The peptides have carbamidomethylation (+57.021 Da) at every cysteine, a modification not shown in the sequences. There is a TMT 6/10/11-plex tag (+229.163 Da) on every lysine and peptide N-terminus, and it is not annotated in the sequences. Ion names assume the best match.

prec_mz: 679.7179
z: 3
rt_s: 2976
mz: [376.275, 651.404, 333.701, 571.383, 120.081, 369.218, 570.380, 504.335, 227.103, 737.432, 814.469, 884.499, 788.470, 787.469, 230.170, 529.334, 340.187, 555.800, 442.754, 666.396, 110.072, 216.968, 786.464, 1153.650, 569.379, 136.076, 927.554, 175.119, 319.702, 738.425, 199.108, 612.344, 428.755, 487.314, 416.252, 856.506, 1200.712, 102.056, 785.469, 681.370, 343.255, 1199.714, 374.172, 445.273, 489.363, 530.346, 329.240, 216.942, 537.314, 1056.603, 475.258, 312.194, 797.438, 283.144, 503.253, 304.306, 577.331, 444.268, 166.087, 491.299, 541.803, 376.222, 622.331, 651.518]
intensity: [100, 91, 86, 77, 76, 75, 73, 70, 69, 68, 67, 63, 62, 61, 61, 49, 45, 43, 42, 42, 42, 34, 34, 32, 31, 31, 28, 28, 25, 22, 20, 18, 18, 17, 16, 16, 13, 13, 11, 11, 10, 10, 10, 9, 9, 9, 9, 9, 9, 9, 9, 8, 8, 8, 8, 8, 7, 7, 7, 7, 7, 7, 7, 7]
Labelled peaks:
376.275 y1
504.335 y2
651.404 y3
814.469 y4
927.554 y5
1056.603 y6
1153.650 y7
577.331 y7^2
416.252 b1
529.334 b2
666.396 b3
333.701 b3^2
737.432 b4
369.218 b4^2
884.499 b5
442.754 b5^2
555.800 b7^2
612.344 b8^2
487.314 y2-17
797.438 y4-17
856.506 a5
199.108 int PE-28
227.103 int PE
340.187 int PEL
374.172 int FPE
503.253 int PELY
102.056 Imm-E
110.072 Imm-H
120.081 Imm-F
136.076 Imm-Y
230.170 intact tag
Candidates, best first:
1. WLHAFPELYFQK - firm
PTMs: only the fixed ones
Monoisotopic mass: 2036.1289 Da
Error: +1.4 ppm
Share of listed intensity explained: 67%
Cleavages seen: 11 of 11
Observed mass: 2036.132 Da
Termini: one end was not made by the enzyme
Order taken from the database: none

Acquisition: Biological source: Rattus norvegicus. Sample conditions: material: adenohypophysis; multiplexed conditions: negative control and GnRH (gonadorelin) treated. Digestion: trypsin. Fragment spectra were generated by HCD and measured on Q Exactive HF.